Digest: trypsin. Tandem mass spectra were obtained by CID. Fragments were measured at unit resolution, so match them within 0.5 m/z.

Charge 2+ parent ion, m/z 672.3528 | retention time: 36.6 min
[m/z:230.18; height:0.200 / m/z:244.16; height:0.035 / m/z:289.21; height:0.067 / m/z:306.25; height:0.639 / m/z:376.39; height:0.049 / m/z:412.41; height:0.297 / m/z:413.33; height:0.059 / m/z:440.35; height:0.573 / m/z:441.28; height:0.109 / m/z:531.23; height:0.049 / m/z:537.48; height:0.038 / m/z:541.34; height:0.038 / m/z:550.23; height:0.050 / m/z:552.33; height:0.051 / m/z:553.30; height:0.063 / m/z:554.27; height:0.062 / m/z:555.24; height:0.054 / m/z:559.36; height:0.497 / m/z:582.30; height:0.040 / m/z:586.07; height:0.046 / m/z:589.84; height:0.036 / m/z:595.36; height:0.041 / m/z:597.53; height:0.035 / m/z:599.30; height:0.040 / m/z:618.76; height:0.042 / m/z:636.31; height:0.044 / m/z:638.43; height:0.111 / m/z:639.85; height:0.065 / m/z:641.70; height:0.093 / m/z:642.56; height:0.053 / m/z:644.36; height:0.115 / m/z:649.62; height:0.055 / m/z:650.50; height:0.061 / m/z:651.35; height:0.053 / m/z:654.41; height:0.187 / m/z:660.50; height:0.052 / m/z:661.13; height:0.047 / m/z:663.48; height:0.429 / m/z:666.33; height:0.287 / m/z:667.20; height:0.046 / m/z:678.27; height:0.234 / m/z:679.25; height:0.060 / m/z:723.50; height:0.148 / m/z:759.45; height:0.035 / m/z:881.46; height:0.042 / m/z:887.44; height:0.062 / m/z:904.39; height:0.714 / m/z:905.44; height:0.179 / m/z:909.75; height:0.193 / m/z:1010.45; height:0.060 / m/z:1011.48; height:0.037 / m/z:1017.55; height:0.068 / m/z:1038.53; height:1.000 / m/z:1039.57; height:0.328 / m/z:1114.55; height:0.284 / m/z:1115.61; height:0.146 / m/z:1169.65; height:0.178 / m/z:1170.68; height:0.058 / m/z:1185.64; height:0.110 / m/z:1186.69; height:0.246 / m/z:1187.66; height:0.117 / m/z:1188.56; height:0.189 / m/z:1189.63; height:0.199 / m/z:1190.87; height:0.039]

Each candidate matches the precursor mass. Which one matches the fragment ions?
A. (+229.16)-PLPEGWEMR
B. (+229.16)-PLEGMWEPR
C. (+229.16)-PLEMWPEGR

The peptide is (+229.16)-PLPEGWEMR (A). The b and y ion matches total 11 for A, 4 for B and 5 for C.

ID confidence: 99%
Labelled peaks: 289.21 y2-NH3, 306.25 y2, 412.41 a2, 440.35 b2, 441.28 b2 M+1, 537.48 b3, 638.43 a4, 663.48 prec-H2O^2, 666.33 b4, 667.20 b4 M+1, 678.27 y5, 679.25 y5 M+1, 723.50 b5, 887.44 y7-NH3, 904.39 y7, 905.44 y7 M+1, 1017.55 y8, 1038.53 b7, 1039.57 b7 M+1, 1169.65 b8, 1170.68 b8 M+1